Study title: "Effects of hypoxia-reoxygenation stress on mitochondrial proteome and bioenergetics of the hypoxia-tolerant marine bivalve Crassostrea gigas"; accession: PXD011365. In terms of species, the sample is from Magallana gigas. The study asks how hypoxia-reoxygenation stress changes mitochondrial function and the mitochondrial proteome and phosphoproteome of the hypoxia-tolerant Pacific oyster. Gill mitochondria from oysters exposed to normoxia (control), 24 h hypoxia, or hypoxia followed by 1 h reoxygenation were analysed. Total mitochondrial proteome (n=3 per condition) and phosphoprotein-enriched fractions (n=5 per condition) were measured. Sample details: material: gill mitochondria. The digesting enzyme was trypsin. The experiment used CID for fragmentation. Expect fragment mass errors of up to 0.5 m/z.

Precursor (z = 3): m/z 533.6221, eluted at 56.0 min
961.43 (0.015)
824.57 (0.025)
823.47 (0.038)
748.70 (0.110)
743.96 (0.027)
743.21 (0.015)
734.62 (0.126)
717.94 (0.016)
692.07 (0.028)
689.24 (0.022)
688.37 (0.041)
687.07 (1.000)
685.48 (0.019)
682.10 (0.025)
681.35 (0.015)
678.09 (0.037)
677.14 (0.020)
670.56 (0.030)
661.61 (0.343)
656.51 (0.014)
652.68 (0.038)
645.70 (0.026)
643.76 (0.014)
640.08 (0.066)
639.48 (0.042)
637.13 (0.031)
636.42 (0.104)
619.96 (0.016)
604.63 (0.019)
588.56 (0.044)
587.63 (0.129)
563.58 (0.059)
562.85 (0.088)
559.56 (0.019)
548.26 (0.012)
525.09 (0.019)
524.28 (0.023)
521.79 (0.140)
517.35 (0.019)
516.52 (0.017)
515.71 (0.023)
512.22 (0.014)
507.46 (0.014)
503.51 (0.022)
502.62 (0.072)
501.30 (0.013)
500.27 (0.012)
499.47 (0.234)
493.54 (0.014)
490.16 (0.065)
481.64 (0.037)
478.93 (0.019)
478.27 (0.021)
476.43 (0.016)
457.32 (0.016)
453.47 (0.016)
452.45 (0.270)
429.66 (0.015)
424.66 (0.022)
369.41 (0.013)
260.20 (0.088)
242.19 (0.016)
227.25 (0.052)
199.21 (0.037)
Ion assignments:
* 199.21 = a2+
* 227.25 = b2+
* 260.20 = y2+
* 452.45 = y11-H2O+++
* 499.47 = y4-H2O+
* 562.85 = y9++
* 636.42 = y10++
* 661.61 = b11-H2O++
* 670.56 = b11++
* 687.07 = y11++
* 734.62 = y12-H2O++
Leading candidate: LLTFYPTMDKEIK (near certain)
Mods: none | Formula: C75H119N15O21S | Precursor mass error: +1.2 ppm | Explained intensity: 59% | Backbone bonds with an ion: 4 of 12 | Neutral mass: 1597.844 Da